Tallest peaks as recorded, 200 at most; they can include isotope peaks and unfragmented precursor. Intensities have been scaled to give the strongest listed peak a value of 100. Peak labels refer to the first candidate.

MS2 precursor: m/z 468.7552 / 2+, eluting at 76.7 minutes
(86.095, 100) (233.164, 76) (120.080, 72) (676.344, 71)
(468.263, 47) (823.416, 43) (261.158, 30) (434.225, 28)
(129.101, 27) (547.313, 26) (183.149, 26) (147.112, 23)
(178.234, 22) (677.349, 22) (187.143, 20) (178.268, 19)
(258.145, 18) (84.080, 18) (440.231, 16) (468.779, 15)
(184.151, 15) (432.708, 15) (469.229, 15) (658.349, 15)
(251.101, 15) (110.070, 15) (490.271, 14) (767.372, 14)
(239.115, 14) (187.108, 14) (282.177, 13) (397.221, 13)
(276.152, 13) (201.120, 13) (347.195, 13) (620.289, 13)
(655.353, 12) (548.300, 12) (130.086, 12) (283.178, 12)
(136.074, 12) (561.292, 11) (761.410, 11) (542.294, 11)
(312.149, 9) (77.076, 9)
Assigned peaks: 84.080 K-NH3 immonium; 86.095 L/I immonium; 120.080 F immonium; 129.101 y1-H2O; 130.086 y1-NH3; 147.112 y1; 201.120 internal-IS; 233.164 a2; 258.145 y2-H2O; 261.158 b2; 276.152 y2; 347.195 y3; 434.225 y4; 547.313 y5; 658.349 y6-H2O; 676.344 y6; 677.349 y6+i; 823.416 y7
Match: LFEISAEK
Match probability: 0.99
Mods: none; Molecular formula: C43H69N9O14; Calculated mass: 935.4964 Da; Error: -0.6 ppm; Share of listed intensity explained: 59%; Cleavages seen: 7 of 7; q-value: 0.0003

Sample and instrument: The proteins were cleaved with trypsin. Precursor fragmentation: HCD.